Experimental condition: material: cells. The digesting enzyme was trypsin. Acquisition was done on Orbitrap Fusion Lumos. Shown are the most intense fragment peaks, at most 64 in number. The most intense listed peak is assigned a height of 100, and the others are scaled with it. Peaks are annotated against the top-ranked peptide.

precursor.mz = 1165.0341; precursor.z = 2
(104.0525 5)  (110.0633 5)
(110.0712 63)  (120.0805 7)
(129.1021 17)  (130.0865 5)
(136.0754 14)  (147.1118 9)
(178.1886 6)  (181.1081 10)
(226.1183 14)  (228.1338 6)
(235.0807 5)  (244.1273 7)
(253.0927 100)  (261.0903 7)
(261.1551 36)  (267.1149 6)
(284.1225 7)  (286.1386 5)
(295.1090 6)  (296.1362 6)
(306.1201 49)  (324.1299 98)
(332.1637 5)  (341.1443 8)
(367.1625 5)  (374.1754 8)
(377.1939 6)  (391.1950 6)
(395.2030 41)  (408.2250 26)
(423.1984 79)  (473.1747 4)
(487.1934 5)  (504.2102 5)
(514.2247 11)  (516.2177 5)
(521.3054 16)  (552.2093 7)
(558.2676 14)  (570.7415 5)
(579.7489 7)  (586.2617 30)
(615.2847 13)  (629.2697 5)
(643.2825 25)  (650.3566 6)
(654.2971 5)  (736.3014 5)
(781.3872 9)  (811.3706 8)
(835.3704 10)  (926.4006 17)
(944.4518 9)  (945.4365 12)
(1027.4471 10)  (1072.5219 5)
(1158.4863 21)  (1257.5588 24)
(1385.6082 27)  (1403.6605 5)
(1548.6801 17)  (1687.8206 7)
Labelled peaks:
y1 +K: 147.11
y2 +N: 261.16
y3 +F: 408.23
y4 +L: 521.31
y5 +E: 650.36
y6 +M: 781.39
y7 +Y: 944.45
y8 +Q: 1072.52
y11 +TMV: 1403.66
b2 +HD: 253.09
b3 +A: 324.13
b4 +V: 423.20
b5 +Y: 586.26
b6 +G: 643.28
b8 +PA: 811.37
b9 +D: 926.40
b10 +T: 1027.45
b10^2: 514.22
b11 +M: 1158.49
b11^2: 579.75
b12 +V: 1257.56
b12^2: 629.27
b13 +Q: 1385.61
b14 +Y: 1548.68
y1-18: 129.10
y1-17: 130.09
y2-17: 244.13
y3-17: 391.20
y14-17^2: 835.37
y16-17^2: 945.44
b2-18: 235.08
b3-18: 306.12
b11-18^2: 570.74
a3: 296.14
a4: 395.20
a5: 558.27
a6: 615.28
internal-GPA: 226.12
internal-VQ: 228.13
internal-ME: 261.09
internal-YM-28: 267.11
internal-PAD: 284.12
internal-DAV: 286.14
internal-YM: 295.11
internal-TMV: 332.16
internal-GPAD: 341.14
internal-MEL: 374.18
internal-QYME: 552.21
Imm-M: 104.05
Imm-H: 110.07
Imm-F: 120.08
Imm-Y: 136.08
First choice: HDAVYGPADTMVQYMELFNK, 0.99
Calculated monoisotopic mass: 2328.0555 Da
Mass error: -0.8 ppm
Backbone bonds with an ion: 17 of 19
Order not fixed by the main ion series: H1-D2, P7-A8